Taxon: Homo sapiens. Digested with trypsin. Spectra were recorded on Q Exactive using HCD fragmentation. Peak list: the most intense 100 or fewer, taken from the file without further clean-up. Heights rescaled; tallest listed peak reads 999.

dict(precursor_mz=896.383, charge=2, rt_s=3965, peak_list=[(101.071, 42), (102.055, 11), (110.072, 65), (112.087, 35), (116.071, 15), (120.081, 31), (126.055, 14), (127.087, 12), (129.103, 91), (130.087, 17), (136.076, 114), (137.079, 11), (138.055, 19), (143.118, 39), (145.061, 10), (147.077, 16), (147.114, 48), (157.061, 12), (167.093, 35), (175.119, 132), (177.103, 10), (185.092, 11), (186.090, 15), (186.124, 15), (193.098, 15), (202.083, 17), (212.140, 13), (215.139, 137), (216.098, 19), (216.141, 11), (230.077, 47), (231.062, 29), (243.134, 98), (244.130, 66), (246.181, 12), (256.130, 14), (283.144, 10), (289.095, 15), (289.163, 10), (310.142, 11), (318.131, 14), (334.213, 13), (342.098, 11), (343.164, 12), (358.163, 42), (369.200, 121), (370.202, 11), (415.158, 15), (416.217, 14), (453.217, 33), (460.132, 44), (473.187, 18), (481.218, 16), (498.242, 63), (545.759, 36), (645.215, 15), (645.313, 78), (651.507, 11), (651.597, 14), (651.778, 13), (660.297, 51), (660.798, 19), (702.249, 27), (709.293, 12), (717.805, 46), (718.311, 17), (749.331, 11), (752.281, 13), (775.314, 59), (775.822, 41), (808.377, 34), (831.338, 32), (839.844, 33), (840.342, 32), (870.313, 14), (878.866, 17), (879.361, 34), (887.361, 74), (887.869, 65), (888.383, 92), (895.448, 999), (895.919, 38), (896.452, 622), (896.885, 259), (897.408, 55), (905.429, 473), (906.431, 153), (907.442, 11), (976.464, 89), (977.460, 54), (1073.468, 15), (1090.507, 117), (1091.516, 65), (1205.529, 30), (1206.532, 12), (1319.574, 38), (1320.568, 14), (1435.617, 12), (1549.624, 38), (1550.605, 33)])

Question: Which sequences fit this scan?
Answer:
* IEDDNDNAPYFEH(cam)R (0.90)

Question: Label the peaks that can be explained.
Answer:
175.12	y1 +R
369.20	y2 +H(cam)
498.24	y3 +E
645.31	y4 +F
808.38	y5 +Y
905.43	y6 +P
976.46	y7 +A
1090.51	y8 +N
545.76	y8²⁺
1205.53	y9 +D
1319.57	y10 +N
660.30	y10²⁺
717.81	y11²⁺ +D
1549.62	y12 +D
775.31	y12²⁺
839.84	y13²⁺ +E
243.13	b2 +IE
358.16	b3 +D
473.19	b4 +D
702.25	b6 +ND
481.22	y3-NH3
1073.47	y8-NH3
651.78	y10-NH3²⁺
709.29	y11-NH3²⁺
831.34	y13-NH3²⁺
870.31	b8-NH3
215.14	a2
887.36	prec-H2O²⁺
202.08	int. DN-CO
230.08	int. DN
231.06	int. DD
415.16	int. NDNA
460.13	int. DDND
102.06	E immonium
110.07	H immonium
112.09	R-NH3 immonium
120.08	F immonium
136.08	Y immonium
137.08	Y immonium 13C
216.14	a2 13C
370.20	y2 13C
660.80	y10²⁺ 13C
718.31	y11²⁺ 13C
775.82	y12²⁺ 13C
840.34	y13²⁺ 13C
887.87	prec-H2O²⁺ 13C
906.43	y6 13C
907.44	y6 13C2
977.46	y7 13C
1091.52	y8 13C
1206.53	y9 13C
1320.57	y10 13C

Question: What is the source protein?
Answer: Desmocollin-1 (DSC1, Q08554), residues 232 to 245.

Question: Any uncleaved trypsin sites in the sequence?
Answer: No missed cleavages.